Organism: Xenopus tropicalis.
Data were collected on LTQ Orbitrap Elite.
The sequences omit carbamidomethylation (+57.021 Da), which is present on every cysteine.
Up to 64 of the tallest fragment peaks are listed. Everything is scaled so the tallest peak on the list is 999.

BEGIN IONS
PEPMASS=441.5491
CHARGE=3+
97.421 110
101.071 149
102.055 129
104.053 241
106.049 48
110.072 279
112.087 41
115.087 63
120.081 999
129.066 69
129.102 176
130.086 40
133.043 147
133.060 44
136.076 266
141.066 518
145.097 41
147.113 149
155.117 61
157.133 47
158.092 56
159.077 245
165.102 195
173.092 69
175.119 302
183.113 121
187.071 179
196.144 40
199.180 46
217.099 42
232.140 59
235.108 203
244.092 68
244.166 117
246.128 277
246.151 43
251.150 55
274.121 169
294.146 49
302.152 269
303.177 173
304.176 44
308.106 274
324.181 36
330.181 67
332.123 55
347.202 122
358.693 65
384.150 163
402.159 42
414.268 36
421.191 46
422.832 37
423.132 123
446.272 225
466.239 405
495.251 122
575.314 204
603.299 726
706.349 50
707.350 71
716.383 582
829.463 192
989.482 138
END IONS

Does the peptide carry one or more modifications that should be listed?
No, there is none to report.

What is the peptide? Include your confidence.
ADFCIIHYAGR (99%)

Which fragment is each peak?
175.119 (y1 +R); 232.140 (y2 +G); 303.177 (y3 +A); 466.239 (y4 +Y); 603.299 (y5 +H); 302.152 (y5^2); 716.383 (y6 +I); 358.693 (y6^2); 829.463 (y7 +I); 495.251 (y8^2 +C); 187.071 (b2 +AD); 158.092 (y1-NH3); 159.077 (a2); 101.071 (internal AG-CO); 129.066 (internal AG); 235.108 (internal YA); 246.128 (internal CI-CO); 251.150 (internal IH); 274.121 (internal CI); 308.106 (internal FC); 421.191 (internal FCI); 423.132 (internal DFC); 110.072 (Imm-H); 112.087 (Imm-R-NH3); 120.081 (Imm-F); 133.043 (Imm-C(cam)); 136.076 (Imm-Y); 304.176 (y3 13C)